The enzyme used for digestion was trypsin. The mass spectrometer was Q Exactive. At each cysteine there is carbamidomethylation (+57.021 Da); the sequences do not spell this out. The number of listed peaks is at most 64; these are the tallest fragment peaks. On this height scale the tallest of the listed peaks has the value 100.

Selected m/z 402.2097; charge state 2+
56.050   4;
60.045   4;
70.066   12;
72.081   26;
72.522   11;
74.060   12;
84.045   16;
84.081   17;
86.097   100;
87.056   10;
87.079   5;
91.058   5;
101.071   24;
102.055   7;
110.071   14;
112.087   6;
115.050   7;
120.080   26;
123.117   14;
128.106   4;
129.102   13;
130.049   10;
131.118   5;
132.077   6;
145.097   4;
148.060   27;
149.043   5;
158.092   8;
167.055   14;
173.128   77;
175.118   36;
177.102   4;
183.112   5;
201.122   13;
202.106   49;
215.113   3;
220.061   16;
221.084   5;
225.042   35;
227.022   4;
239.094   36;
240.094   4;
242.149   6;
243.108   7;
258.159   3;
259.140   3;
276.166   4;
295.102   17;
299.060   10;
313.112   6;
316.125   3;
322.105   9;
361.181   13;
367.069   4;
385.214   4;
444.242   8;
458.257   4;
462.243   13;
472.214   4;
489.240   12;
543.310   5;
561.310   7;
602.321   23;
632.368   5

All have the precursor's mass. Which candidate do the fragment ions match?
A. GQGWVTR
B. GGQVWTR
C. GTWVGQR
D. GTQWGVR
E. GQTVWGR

B
Matched fragment ions of the b and y series: 4 for A, 6 for B, 1 for C, 1 for D and 1 for E.

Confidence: 0.99
Assignments:
| m/z | ion |
|---|---|
| 175.118 | y1 +R |
| 276.166 | y2 +T |
| 462.243 | y3 +W |
| 561.310 | y4 +V |
| 115.050 | b2 +GG |
| 243.108 | b3 +Q |
| 158.092 | y1-NH3 |
| 258.159 | y2-H2O |
| 259.140 | y2-NH3 |
| 87.056 | a2 |
| 215.113 | a3 |
| 72.081 | imm. V |
| 74.060 | imm. T |
| 84.045 | imm. Q-NH3 |
| 101.071 | imm. Q |
| 112.087 | imm. R-NH3 |